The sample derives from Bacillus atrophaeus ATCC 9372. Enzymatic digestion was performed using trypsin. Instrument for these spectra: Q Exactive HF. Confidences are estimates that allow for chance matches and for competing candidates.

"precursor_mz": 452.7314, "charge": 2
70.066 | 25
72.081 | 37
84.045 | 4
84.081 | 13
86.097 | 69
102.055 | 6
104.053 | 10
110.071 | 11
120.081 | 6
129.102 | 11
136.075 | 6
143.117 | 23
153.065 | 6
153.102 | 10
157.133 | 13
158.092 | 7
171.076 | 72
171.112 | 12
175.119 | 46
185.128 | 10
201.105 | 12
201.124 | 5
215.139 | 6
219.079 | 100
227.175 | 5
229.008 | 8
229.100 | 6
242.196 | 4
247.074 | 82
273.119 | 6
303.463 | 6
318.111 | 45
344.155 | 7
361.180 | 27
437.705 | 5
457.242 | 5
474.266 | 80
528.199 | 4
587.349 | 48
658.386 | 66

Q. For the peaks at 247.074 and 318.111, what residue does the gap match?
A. Gap: 71.037 | Match: alanine (A) | Residue mass: 71.037

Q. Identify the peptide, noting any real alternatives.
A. DMAILADR, probability 0.99

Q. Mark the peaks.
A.
175.119: y1
361.180: y3
474.266: y4
587.349: y5
658.386: y6
247.074: b2
318.111: b3
158.092: y1-NH3
273.119: y2-NH3
344.155: y3-NH3
457.242: y4-NH3
219.079: a2
157.133: int AI-CO
185.128: int AI
227.175: int IL
86.097: imm. L/I
104.053: imm. M